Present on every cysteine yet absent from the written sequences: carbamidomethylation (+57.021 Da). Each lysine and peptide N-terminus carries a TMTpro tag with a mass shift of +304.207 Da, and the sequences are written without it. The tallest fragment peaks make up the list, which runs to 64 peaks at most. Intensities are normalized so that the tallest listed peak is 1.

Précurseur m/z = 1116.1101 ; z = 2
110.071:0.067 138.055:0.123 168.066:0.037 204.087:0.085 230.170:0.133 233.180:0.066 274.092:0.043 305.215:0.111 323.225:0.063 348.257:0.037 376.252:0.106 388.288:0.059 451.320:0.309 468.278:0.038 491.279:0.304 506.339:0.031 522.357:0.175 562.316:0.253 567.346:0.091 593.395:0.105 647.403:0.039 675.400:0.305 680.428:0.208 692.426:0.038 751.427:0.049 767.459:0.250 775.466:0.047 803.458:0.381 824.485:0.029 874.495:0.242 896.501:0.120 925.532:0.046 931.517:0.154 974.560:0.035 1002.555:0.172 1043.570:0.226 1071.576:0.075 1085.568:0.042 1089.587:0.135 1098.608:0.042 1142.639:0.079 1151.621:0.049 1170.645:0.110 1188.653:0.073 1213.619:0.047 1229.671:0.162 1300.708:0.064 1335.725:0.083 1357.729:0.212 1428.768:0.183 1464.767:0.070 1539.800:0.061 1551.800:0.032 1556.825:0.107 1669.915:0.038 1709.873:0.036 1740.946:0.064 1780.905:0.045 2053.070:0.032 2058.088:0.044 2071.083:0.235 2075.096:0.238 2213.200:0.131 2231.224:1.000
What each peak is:
305.215 tag ion
348.257 a1
376.252 b1
451.320 y1
491.279 b2
522.357 y2
562.316 b3
593.395 y3
647.403 a4
675.400 b4
680.428 y4
767.459 y5
775.466 a5
803.458 b5
874.495 b6
896.501 y6
931.517 b7
974.560 a8
1002.555 b8
1043.570 y7
1071.576 b9-18
1089.587 b9
1142.639 y8
1170.645 b10-18
1188.653 b10
1229.671 y9
1300.708 y10
1335.725 b11
1357.729 y11
1428.768 y12
1464.767 b12
1539.800 y13-17
1551.800 b13
1556.825 y13
1669.915 y14
1709.873 b15
1740.946 y15
1780.905 b16
2231.224 p
Peptide: ADALQAGASVFESSAAK (firm)
Mods: only the fixed ones; Formula: C85[13C]14H161N21[15N]4O32; Calculated mass: 2230.2091 Da; Backbone bonds with an ion: 16 of 16; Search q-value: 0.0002; Protein: Vesicle-associated membrane protein 1 (Vamp1, Q63666); Position in protein: 69-85; Taxon: Rattus norvegicus; Residues whose order the peaks leave open: none
Further peaks fit a co-eluting peptide: YVISGTCQISEGNLVQQKPAEFHLGLTEGQDK (4+), giving b2 567.346, y4 751.427, b5 824.485, b6 925.532, b7 1085.568, y8 1151.621, b8 1213.619

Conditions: The sample was prepared from Rattus norvegicus. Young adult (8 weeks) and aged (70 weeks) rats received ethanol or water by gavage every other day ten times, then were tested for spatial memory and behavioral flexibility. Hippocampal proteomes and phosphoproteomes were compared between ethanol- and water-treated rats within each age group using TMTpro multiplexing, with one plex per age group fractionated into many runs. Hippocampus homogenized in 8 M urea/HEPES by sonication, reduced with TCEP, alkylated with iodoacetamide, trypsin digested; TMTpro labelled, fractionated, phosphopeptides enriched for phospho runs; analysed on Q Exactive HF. Recorded for this sample: material: hippocampus; time: young adult (8 weeks old at start); tmt mix: ethanol gavage and water gavage rats; fraction: 5. Digested with trypsin. The peptides were measured on Q Exactive HF.